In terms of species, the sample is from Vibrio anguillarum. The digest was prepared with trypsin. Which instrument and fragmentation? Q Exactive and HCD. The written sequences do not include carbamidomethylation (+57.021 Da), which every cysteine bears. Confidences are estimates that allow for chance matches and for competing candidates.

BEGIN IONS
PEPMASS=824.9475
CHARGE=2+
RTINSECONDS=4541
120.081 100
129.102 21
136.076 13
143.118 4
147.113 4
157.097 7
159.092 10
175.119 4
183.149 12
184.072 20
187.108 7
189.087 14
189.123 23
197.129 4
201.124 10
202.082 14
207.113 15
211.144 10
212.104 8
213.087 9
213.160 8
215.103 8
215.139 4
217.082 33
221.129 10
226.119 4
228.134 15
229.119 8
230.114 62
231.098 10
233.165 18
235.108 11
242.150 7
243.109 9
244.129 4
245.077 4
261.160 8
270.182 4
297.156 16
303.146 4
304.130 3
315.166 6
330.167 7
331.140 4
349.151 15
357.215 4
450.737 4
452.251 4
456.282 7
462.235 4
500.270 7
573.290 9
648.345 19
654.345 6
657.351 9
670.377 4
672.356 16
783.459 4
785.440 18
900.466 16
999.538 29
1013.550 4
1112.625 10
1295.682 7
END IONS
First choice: SEIDKVIDVLNSFLG (0.99)
Elemental formula: C74H121N17O25; Theoretical neutral mass: 1647.8720 Da; Mass error: +5.1 ppm; Residues whose order the peaks leave open: S1-E2, D4-K5, N11-S12, L14-G15
Ion assignments: [(120.081, "imm(F)"), (217.082, "b2"), (999.538, "b9"), (189.123, "y2"), (184.072, "int(NS-H2O)"), (648.345, "b12-H2O++"), (233.165, "int(FL-CO)"), (785.440, "b7"), (297.156, "int(LNS-H2O)"), (672.356, "b6"), (900.466, "b8"), (349.151, "int(NSF)"), (207.113, "int(SF-CO)"), (228.134, "int(LN)"), (202.082, "int(NS)"), (189.087, "a2"), (235.108, "int(SF)"), (1112.625, "b10"), (201.124, "int(ID-CO)"), (573.290, "b5"), (657.351, "b12++"), (213.160, "int(VI)"), (261.160, "int(FL)"), (215.103, "int(DV)"), (229.119, "int(ID)"), (187.108, "int(DV-CO)"), (330.167, "b3"), (1295.682, "b12-H2O"), (456.282, "int(IDKV)"), (500.270, "b9++"), (654.345, "b6-H2O"), (315.166, "int(LNS)"), (331.140, "int(NSF-H2O)"), (462.235, "int(LNSF)"), (450.737, "b8++"), (244.129, "int(DK)"), (357.215, "int(IDK)")]